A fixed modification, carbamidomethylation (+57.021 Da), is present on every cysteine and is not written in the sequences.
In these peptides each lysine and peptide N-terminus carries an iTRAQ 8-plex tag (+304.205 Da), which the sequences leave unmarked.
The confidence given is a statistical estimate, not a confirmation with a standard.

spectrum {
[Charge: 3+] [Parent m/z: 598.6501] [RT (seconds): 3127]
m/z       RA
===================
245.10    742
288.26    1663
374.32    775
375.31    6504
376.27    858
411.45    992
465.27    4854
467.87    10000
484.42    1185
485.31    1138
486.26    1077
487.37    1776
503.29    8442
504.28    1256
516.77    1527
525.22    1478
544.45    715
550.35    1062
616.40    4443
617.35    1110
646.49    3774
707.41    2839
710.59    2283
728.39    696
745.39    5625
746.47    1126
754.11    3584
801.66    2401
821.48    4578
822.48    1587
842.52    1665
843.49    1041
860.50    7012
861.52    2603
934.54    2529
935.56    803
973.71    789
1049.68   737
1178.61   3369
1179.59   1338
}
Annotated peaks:
288.26	y2
375.31	y3
376.27	y3 M+1
411.45	b4^2
465.27	b1
467.87	b5^2
487.37	y8^2
503.29	y4
504.28	y4 M+1
525.22	b6^2
544.45	y9^2
550.35	a2
616.40	y5
617.35	y5 M+1
646.49	b8^2
707.41	b3
710.59	b9^2
728.39	y6-NH3
745.39	y6
746.47	y6 M+1
754.11	b10^2
801.66	b11-H2O^2
821.48	b4
822.48	b4 M+1
842.52	y7-H2O
843.49	y7-H2O M+1
860.50	y7
861.52	y7 M+1
934.54	b5
935.56	b5 M+1
973.71	y8
1049.68	b6
1178.61	b7
1179.59	b7 M+1
Putative peptide: CIENLDELQSLR - firm, 99%
Modifications: only the fixed ones | Elemental formula: C68[13C]7H128N21[15N]O26S | Theoretical neutral mass: 1792.9296 Da | Intensity explained: 94% | Cleavages seen: 9 of 11 | Neutral mass: 1792.928 Da

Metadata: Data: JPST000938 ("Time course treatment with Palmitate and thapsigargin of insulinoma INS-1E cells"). Sample species: Rattus rattus. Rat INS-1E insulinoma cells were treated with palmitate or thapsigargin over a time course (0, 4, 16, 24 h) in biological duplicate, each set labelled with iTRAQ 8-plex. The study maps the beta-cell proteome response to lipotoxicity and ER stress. Sample conditions: material: INS-1E insulinoma cells; strain: INS-1E. Enzyme used for proteolysis: trypsin. Mass spectrometer LTQ Orbitrap Velos, fragmentation CID. The fragment scans are low resolution (about ±0.5 m/z).